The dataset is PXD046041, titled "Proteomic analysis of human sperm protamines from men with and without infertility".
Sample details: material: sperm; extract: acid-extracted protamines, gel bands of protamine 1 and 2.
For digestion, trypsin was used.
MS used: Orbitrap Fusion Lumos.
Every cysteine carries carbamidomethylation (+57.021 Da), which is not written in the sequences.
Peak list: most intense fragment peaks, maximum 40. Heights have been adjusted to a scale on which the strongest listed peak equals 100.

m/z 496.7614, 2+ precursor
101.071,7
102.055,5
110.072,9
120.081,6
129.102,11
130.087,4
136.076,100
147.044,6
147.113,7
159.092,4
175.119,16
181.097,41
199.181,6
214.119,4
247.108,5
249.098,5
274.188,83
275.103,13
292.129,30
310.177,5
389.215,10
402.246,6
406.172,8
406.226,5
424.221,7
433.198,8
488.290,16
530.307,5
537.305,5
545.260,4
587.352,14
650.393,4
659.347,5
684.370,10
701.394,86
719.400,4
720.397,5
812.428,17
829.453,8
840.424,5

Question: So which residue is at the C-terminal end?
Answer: Arginine (R).

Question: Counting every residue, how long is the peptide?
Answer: Length: 8 residues.

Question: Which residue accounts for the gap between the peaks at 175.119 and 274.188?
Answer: The distance between the peaks is 99.069, which fits the residue mass of valine (V), 99.068.

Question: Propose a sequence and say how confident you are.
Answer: YQNVVDVR
P(correct): 0.99
Runners-up: none close

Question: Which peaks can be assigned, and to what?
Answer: 101.071 = immonium Q; 136.076 = immonium Y; 175.119 = y1; 214.119 = internal NV; 274.188 = y2; 275.103 = b2-NH3; 292.129 = b2; 389.215 = y3; 406.172 = b3; 406.226 = y7-H2O++; 587.352 = y5; 684.370 = y6-NH3; 701.394 = y6; 812.428 = y7-NH3; 829.453 = y7

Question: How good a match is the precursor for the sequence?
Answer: The mass error is -0.4 ppm, as the calculated m/z is 496.7616.

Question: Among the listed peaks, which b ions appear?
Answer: b2 and b3.

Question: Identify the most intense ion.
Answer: The peak at m/z 136.076 belongs to immonium Y, i.e. the immonium ion of tyrosine.

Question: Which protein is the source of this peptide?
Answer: Semenogelin-2 (SEMG2, Q02383), residues 220 to 227.